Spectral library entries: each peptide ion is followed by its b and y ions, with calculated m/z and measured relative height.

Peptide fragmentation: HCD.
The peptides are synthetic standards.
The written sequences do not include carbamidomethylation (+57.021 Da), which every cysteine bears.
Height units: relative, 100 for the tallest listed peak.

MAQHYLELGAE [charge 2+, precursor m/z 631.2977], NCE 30
148.060	100	y1
219.098	50	y2
276.119	19	y3
389.203	11	y4
437.200	7	b7^2
468.202	16	b4
493.742	7	b8^2
522.253	13	b9^2
631.266	20	b5
744.350	30	b6
873.392	62	b7
986.476	27	b8
1043.498	42	b9
1114.535	13	b10

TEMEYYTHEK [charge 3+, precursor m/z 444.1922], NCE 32
147.113	29	y1
207.111	4	y3^2
231.098	89	b2
257.635	2	y4^2
276.155	27	y2
339.166	16	y5^2
362.138	9	b3
413.214	82	y3
420.698	15	y6^2
485.219	4	y7^2
491.181	3	b4
514.262	99	y4
550.740	8	y8^2
677.325	82	y5
840.389	100	y6
969.431	53	y7
1100.472	2	y8

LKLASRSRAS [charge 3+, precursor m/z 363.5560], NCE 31
242.186	2	b2
332.180	2	y6^2
367.699	11	y7^2
420.220	2	y4
424.241	100	y8^2
488.288	77	y9^2
669.441	1	b6
756.473	2	b7

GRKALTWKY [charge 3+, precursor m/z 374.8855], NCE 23
182.081	60	y1
207.135	20	b4^2
263.677	60	b5^2
299.155	20	y4^2
310.176	40	y2
314.200	10	b6^2
342.225	20	b3
407.240	20	b7^2
413.262	30	b4
471.288	100	b8^2
496.255	40	y3
526.346	20	b5
597.303	80	y4
627.394	10	b6
813.473	30	b7

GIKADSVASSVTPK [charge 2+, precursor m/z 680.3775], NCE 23
147.113	1	y1
171.113	3	b2
244.166	40	y2
299.208	9	b3
345.213	15	y3
370.245	26	b4
444.282	1	y4
485.272	16	b5
531.314	4	y5
558.798	2	b12^2
572.304	6	b6
595.325	100	y12^2
618.346	10	y6
651.867	4	y13^2
671.372	48	b7
689.383	25	y7
742.409	5	b8
788.451	9	y8
829.441	3	b9
875.483	17	y9
916.473	1	b10
990.510	29	y10
1015.542	5	b11
1061.547	49	y11
1116.589	16	b12
1189.642	6	y12

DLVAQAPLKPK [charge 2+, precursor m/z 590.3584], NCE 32
147.113	3	y1
229.118	100	b2
244.166	31	y2
291.702	1	y5^2
328.187	44	b3
372.261	10	y3
391.250	4	y7^2
399.224	14	b4
426.769	12	y8^2
476.303	17	y9^2
485.345	2	y4
527.282	3	b5
532.845	2	y10^2
582.397	49	y5
598.320	7	b6
653.434	39	y6
781.493	25	y7
852.530	76	y8
951.599	19	y9

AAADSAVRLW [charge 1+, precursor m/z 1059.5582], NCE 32
318.181	3	y2
329.146	5	b4
416.178	9	b5
474.282	5	y3
487.215	13	b6
573.351	2	y4
586.283	5	b7
644.388	4	y5
731.420	100	y6
742.384	29	b8
846.447	4	y7
855.468	8	b9

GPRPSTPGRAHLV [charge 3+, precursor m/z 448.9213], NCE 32
118.086	3	y1
231.170	6	y2
298.661	1	b6^2
311.183	4	b3
375.224	4	y7^2
453.749	5	b9^2
489.267	6	b10^2
495.267	5	b5
557.797	100	b11^2
596.315	6	b6
614.339	7	b12^2
652.389	2	y6
749.442	7	y7

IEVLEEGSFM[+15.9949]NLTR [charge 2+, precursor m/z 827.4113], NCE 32
175.119	6	y1
243.134	100	b2
276.167	8	y2
342.202	43	b3
389.251	3	y3
455.286	3	b4
503.294	7	y4
600.272	3	y10^2
650.329	6	y5
797.397	8	y6
884.429	8	y7
941.451	34	y8
1070.494	31	y9
1199.536	31	y10
1312.620	18	y11
1411.689	7	y12
1540.731	1	y13

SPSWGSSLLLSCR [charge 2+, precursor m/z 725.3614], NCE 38
175.119	15	y1
185.092	45	b2
272.124	23	b3
335.150	7	y2
422.182	22	y3
458.203	1	b4
515.225	2	b5
535.266	21	y4
602.257	1	b6
648.350	22	y5
761.434	13	y6
848.466	22	y7
935.498	29	y8
992.519	100	y9
1178.599	33	y10
1265.631	37	y11
1275.604	2	b12

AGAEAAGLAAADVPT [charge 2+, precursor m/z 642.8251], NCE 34
120.066	1	y1
129.066	2	b2
200.103	3	b3
217.118	100	y2
316.187	1	y3
329.146	8	b4
400.183	4	b5
471.220	5	b6
528.241	5	b7
641.325	10	b8
712.362	7	b9
783.400	4	b10
854.437	1	b11
969.464	3	b12

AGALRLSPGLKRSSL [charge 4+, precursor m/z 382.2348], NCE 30
129.066	6	b2
132.102	3	y1
295.685	3	y5^2
352.227	3	y6^2
380.737	1	y7^2
405.251	2	y11^3
429.264	20	y8^2
442.945	6	y12^3
462.267	6	y4
466.624	23	y13^3
472.780	2	y9^2
485.632	100	y14^3
529.322	1	y10^2
590.362	18	y5
607.372	3	y11^2
663.914	7	y12^2
703.446	5	y6
760.468	13	y7
857.520	7	y8

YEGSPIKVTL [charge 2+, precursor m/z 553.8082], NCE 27
132.102	16	y1
233.150	30	y2
293.113	100	b2
332.218	2	y3
335.729	7	y6^2
350.135	17	b3
437.167	23	b4
437.737	4	b8^2
460.313	16	y4
488.261	11	b9^2
534.219	1	b5
573.397	3	y5
647.304	5	b6
670.450	64	y6
757.482	7	y7
775.398	6	b7
814.503	73	y8
874.467	19	b8
943.546	11	y9
975.515	13	b9